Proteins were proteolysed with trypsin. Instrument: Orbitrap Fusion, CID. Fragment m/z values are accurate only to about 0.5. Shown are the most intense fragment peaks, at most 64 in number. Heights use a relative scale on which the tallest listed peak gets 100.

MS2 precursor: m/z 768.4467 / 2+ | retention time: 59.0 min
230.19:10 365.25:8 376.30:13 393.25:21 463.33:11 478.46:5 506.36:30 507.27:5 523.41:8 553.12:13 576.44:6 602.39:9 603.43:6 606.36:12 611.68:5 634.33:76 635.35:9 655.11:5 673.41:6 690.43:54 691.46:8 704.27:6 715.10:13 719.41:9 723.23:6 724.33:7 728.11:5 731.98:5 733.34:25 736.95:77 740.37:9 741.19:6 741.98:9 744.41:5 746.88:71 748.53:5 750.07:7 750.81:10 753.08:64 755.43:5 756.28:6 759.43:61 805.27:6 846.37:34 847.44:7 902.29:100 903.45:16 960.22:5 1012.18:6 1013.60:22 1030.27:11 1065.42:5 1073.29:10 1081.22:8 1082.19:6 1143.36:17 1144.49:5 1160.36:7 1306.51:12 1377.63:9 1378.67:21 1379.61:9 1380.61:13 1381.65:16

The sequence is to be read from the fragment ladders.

With a charge of 2+, the precursor at m/z 768.4467 amounts to 1534.879 Da as a neutral molecule.

y fragments, read from the C-terminus, starting with one water and one proton (19.018):
y1 376.30: +357.28 = K(+229.16)
y2 463.33: +87.03 = S
y3 576.44: +113.11 = L/I
y4 690.43: +113.99 = N
y5 805.27: +114.84 = D
y6 902.29: +97.02 = P
From the final y ion to the full peptide (MH+): 633.60 = a gap (residues unknown)

The b ions, taken from the N-terminus, build up from a proton (1.007):
b1 393.25: +392.24 = Y with the terminal +229.16
b2 506.36: +113.11 = L/I
b3 634.33: +127.97 = Q
b5 846.37: +212.04 = possibly D + P, or L/I + V (order not shown)

The peptide comes out as (+229.16)-YLQPDNLSK(+229.16), calculated mass 1534.876 Da. The steps do not tell L from I, so the letters chosen there are not shown by the ladders.

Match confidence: confident
Identified fragments:
a1 365.25
y1 376.30
b1 393.25
y2 463.33
a2 478.46
b2 506.36
b2 isotope 507.27
y3 576.44
a3 606.36
b3 634.33
b3 isotope 635.35
y4-17 673.41
y4 690.43
y4 isotope 691.46
parent-18^2 759.43
y5 805.27
b5 846.37
b5 isotope 847.44
y6 902.29
y6 isotope 903.45
y7-17 1013.60